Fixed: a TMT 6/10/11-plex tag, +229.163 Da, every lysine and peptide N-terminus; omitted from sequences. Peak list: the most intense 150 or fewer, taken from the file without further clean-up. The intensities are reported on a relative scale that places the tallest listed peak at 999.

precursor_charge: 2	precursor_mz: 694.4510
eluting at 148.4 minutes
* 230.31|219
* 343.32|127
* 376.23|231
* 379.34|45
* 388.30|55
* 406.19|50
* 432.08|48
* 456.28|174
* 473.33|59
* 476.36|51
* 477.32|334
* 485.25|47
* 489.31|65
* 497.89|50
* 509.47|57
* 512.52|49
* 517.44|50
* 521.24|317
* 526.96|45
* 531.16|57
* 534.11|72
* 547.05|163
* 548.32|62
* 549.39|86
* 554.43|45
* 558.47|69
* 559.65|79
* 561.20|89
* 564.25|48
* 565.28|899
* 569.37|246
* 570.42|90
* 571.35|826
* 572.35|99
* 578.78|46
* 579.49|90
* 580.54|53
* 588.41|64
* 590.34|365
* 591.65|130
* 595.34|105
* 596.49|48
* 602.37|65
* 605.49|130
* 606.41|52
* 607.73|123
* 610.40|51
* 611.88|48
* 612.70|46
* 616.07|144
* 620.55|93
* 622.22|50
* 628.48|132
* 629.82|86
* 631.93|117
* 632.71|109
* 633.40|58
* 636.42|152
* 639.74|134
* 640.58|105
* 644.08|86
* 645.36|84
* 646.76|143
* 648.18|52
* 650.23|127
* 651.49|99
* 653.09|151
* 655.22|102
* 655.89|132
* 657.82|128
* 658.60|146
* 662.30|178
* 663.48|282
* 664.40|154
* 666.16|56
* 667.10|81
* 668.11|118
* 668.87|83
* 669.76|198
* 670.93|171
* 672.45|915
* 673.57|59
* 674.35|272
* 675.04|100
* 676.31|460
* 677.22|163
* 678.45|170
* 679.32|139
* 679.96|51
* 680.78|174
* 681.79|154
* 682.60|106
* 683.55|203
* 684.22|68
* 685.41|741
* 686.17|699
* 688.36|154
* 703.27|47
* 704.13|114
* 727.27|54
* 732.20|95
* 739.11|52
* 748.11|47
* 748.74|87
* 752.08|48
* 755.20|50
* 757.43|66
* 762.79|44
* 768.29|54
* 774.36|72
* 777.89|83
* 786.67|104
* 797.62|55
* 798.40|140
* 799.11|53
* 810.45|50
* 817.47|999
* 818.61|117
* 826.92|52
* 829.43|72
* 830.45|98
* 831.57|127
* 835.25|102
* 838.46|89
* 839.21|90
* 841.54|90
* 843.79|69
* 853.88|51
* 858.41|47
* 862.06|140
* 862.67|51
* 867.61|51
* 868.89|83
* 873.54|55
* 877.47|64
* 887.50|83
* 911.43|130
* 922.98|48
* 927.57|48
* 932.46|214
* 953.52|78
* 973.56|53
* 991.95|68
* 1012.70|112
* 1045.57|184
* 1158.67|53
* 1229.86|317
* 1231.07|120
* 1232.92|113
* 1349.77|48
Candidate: LLDNLLTK 99%
Share of listed intensity explained: 23%; Cleavages seen: 6 of 7; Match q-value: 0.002; Neutral mass: 1386.887 Da; Order taken from the database: N4-L5
Peak identities:
mz,ion
817.47,y5
571.35,b3
685.41,prec-H2O++
590.34,y3
477.32,y2
376.23,y1
932.46,y6
1045.57,y7
456.28,b2
798.40,b5
911.43,b6
343.32,b1 or y4-H2O++
818.61,y5 isotope
1012.70,b7

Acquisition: For digestion, trypsin was used. Instrument used: Orbitrap Fusion Lumos. Fragmentation used: CID. Low-resolution MS/MS; allow 0.5 m/z on fragment masses.